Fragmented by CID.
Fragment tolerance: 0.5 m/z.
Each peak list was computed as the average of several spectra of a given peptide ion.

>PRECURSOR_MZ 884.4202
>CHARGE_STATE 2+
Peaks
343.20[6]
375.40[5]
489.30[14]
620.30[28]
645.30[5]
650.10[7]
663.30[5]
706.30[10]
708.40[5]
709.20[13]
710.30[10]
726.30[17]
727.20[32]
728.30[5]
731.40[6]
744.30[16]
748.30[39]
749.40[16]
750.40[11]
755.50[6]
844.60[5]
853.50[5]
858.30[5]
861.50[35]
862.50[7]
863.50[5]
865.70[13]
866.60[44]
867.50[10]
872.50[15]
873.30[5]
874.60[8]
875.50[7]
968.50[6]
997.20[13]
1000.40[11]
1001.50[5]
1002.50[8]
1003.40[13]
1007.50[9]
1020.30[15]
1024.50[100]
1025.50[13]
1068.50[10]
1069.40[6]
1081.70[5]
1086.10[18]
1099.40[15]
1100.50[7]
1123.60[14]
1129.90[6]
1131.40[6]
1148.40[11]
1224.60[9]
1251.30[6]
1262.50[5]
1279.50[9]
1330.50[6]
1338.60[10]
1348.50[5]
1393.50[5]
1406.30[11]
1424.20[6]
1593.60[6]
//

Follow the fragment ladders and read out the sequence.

With a charge of 2+, the precursor at m/z 884.4202 amounts to 1766.826 Da as a neutral molecule.

y series, C-terminal residue first, counted from water plus a proton (19.018):
y? 375.40: +356.38 = a gap of unknown composition
y? 489.30: +113.90 = N
y? 620.30: +131.00 = M
y? 748.30: +128.00 = K/Q
y? 861.50: +113.20 = L/I
y? 1024.50: +163.00 = Y
y? 1123.60: +99.10 = V
y? 1224.60: +101.00 = T
y? 1338.60: +114.00 = N
MH+ minus the last y ion: 429.23 = a gap of unknown composition

We read the b series from the N-terminus, starting from a proton (1.007):
b? 645.30: +644.29 = a gap of unknown composition
b? 744.30: +99.00 = V
b? 1020.30: +276.00 = a gap (could be E + F, or E + M(+15.99), or L/I + Y, in either order)
b? 1148.40: +128.10 = K/Q
b? 1279.50: +131.10 = M
b? 1393.50: +114.00 = N
b? 1593.60: +200.10 = a gap (could be A + E, or C + P, or L/I + S, or T + V, in either order)
From the last b ion up to MH+ less water: 156.22 = R

So far the sequence reads {429.23}NTVYL(K/Q)MN{200.10}R, with masses in place of the unread parts. Leu and Ile weigh the same, so both are written L.

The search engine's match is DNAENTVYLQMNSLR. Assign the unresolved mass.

429.23: DNAE, 429.150 by calculation
200.10: SL, 200.116 by calculation
Its calculated mass is 1766.826 Da, and the precursor gives 1766.826.

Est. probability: 0.99
Fragment matches: 375.40 (y3); 489.30 (y4); 620.30 (y5); 748.30 (y6); 861.50 (y7); 1024.50 (y8); 1123.60 (y9); 1224.60 (y10); 1338.60 (y11); 645.30 (b6); 744.30 (b7); 1020.30 (b9); 1148.40 (b10); 1279.50 (b11); 1393.50 (b12); 1593.60 (b14); 731.40 (y6-NH3); 1007.50 (y8-NH3); 726.30 (b7-H2O); 727.20 (b7-NH3); 1002.50 (b9-H2O); 1003.40 (b9-NH3); 1131.40 (b10-NH3); 1262.50 (b11-NH3); 728.30 (b7-NH3 iso1); 749.40 (y6 iso1); 862.50 (y7 iso1); 1025.50 (y8 iso1)